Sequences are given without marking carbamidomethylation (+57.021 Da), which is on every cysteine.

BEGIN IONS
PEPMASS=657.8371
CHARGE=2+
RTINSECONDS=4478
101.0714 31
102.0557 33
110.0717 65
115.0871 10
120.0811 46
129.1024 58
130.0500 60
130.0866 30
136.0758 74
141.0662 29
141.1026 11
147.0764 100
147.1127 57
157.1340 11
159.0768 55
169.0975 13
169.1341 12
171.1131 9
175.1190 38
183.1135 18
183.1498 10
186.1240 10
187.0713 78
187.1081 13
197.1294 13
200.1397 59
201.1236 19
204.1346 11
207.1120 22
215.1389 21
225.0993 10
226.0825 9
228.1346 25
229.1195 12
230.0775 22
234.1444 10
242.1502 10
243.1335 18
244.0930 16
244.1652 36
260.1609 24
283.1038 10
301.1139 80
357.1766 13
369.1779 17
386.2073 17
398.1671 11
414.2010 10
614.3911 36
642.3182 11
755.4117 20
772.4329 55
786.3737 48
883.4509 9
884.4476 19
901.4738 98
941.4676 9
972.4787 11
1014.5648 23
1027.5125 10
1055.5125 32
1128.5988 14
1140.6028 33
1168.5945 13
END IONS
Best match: GENIELRENLQ (0.99)
Mods: none
Precursor mass error: +1.6 ppm
Share of listed intensity explained: 54%
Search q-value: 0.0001
Taxon: Caenorhabditis elegans
Observed mass: 1313.660 Da
Order taken from the database: G1-E2, L6-E8
Labelled peaks: 101.0714: imm Q, 102.0557: imm E, 130.0500: y1-NH3, 147.0764: y1, 159.0768: a2, 187.0713: b2, 200.1397: NI-CO internal, 226.0825: EN-H2O internal, 228.1346: NI internal, 242.1502: y2-H2O, 243.1335: y2-NH3, 244.0930: EN internal, 260.1609: y2, 283.1038: b3-H2O, 301.1139: b3, 357.1766: y3-NH3, 414.2010: b4, 642.3182: y5-NH3, 755.4117: y6-NH3, 772.4329: y6, 884.4476: y7-NH3, 901.4738: y7, 941.4676: b8, 1014.5648: y8, 1027.5125: a9, 1055.5125: b9, 1128.5988: y9, 1140.6028: a10, 1168.5945: b10

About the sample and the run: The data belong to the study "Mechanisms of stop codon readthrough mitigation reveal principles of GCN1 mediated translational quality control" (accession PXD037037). Species listed for the study: Caenorhabditis elegans and Homo sapiens. Protease used: trypsin. The mass spectrometer used was Q Exactive HF, with HCD as the fragmentation method.